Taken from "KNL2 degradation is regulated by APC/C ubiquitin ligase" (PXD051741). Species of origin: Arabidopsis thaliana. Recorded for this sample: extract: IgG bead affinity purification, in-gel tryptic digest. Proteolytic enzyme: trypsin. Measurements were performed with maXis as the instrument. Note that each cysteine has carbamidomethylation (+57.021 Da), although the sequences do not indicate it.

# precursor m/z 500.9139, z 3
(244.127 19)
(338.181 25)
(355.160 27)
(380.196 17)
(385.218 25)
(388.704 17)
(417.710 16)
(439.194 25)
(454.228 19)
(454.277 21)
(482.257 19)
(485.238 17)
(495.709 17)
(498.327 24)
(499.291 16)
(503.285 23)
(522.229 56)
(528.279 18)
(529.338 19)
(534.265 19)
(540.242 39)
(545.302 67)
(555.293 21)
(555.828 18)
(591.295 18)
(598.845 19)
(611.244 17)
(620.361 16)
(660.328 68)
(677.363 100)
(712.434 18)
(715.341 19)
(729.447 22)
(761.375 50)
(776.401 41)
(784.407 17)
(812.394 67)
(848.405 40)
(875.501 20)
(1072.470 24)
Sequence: HTEATLSTDEQIR
Est. probability: 0.99
Alternative assignments: -
Formula: C61H101N19O25
Calculated monoisotopic mass: 1499.7216 Da
Share of listed intensity explained: 32%
Cleavages seen: 6 of 12
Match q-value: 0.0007
Labelled peaks: y4 (545.302); y5 (660.328); y6 (761.375); y7 (848.405); b4 (439.194); b5 (540.242); y4-NH3 (528.279); b5-H2O (522.229)